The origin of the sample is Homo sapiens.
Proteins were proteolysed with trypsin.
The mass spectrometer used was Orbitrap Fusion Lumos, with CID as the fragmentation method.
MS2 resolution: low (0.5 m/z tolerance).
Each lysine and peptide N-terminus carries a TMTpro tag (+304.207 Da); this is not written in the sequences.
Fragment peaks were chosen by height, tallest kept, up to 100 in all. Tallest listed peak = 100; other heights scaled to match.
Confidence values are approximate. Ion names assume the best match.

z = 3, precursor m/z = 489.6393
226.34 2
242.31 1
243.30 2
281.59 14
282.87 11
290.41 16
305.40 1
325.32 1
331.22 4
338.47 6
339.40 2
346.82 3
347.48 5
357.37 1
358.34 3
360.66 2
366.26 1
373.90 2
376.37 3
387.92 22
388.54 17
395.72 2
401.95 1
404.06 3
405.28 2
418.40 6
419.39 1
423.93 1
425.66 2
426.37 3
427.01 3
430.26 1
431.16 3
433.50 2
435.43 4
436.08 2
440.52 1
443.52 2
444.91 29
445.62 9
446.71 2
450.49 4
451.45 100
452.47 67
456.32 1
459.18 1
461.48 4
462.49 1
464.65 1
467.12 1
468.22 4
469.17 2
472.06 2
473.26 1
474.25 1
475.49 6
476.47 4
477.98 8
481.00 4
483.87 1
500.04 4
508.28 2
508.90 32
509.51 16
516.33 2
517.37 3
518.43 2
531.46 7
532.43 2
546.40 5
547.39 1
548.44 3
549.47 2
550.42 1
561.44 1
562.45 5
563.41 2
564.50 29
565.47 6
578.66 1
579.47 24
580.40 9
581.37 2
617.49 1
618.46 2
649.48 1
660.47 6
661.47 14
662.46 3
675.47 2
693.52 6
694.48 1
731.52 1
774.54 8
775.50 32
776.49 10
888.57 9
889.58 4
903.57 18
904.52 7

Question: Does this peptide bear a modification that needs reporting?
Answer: Negative.

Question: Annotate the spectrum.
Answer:
451.45 y1
564.50 y2
282.87 y2^2
693.52 y3
461.48 y5^2
418.40 b1
546.40 b2
661.47 b3
774.54 b4
387.92 b4^2
903.57 b5
508.90 b6^2
419.39 b1 isotope
547.39 b2 isotope
565.47 y2 isotope
662.46 b3 isotope
694.48 y3 isotope
904.52 b5 isotope

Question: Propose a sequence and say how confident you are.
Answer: LQDLELK
Posterior probability: 95%

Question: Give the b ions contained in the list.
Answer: b1, b2, b3, b4, b5 and b6.